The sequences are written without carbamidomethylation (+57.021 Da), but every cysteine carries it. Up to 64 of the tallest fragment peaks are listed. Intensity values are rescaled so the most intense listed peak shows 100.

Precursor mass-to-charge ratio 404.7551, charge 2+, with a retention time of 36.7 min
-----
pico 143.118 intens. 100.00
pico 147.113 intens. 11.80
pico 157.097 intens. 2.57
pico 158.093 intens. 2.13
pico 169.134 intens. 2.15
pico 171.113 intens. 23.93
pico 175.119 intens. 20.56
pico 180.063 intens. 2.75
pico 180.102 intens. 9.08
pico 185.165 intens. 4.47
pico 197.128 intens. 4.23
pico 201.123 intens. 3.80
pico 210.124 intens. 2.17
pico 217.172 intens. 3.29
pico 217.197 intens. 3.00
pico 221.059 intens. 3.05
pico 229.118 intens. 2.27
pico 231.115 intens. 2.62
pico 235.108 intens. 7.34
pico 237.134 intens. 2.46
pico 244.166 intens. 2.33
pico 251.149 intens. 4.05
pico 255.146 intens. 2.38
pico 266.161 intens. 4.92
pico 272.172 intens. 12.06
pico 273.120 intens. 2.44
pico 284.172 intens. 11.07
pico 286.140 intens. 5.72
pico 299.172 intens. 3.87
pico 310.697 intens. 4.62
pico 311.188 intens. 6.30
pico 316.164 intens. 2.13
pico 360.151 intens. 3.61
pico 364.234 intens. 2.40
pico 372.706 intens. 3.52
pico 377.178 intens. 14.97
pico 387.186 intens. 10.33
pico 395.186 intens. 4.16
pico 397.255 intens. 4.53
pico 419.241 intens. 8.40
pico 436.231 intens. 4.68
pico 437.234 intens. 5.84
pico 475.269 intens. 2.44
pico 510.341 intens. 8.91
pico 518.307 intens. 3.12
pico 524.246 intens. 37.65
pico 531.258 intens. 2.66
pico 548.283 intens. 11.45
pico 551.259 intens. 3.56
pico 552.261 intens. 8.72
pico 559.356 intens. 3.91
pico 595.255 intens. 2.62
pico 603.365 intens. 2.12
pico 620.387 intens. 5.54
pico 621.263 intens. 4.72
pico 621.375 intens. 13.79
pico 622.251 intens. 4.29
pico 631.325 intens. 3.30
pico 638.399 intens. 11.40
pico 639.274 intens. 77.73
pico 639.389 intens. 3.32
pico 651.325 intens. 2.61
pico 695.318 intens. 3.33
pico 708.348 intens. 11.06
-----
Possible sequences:
  GLQLLHK [secure]
Modifications: none | Formula: C37H65N11O9 | Calculated monoisotopic mass: 807.4967 Da | Error: -1.3 ppm | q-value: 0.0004 | Organism: Bos taurus | Order not fixed by the main ion series: G1-L2
Peak assignments:
m/z 147.113: y1
m/z 284.172: y2
m/z 397.255: y3
m/z 510.341: y4
m/z 638.399: y5
m/z 171.113: b2
m/z 299.172: b3
m/z 266.161: y2-H2O
m/z 621.375: y5-NH3
m/z 311.188: y5-NH3++
m/z 143.118: a2
m/z 364.234: internal LLH

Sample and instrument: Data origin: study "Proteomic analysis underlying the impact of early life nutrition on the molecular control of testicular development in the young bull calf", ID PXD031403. The sample is from Bos taurus. Sample conditions: material: testes parenchyma. Digestion: trypsin. These are HCD spectra acquired on Q Exactive.